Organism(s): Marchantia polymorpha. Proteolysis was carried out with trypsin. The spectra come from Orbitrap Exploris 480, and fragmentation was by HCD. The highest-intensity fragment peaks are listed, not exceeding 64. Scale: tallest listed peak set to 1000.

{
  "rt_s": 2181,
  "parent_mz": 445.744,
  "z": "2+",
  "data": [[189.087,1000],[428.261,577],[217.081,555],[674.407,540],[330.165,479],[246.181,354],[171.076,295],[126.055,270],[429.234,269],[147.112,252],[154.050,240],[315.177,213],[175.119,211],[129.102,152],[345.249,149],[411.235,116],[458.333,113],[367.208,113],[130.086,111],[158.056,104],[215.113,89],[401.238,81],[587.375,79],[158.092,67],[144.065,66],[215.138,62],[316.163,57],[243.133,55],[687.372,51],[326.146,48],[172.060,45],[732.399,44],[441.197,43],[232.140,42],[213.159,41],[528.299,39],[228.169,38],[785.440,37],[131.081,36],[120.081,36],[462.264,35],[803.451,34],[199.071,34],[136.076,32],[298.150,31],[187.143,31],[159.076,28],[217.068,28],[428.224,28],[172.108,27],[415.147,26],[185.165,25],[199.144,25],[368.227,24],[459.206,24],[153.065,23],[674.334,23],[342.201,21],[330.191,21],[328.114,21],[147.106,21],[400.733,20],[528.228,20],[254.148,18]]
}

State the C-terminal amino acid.
Lysine (K).

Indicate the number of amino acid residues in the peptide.
It has 8 residues.

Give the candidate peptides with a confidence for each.
SESELVVK (prob. 0.99)

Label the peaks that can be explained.
y1-H2O 129.102 | y1-NH3 130.086 | y1 147.112 | LV-CO internal 185.165 | a2 189.087 | b2-H2O 199.071 | VV internal 199.144 | LV internal 213.159 | EL-CO internal 215.138 | b2 217.081 | y2-H2O 228.169 | EL internal 243.133 | y2 246.181 | SEL internal 330.165 | ELV internal 342.201 | y3 345.249 | b4-H2O 415.147 | SELV internal 429.234 | y4 458.333 | ESEL internal 459.206 | b5-H2O 528.228 | y5 587.375 | y6 674.407 | y7-H2O 785.440 | y7 803.451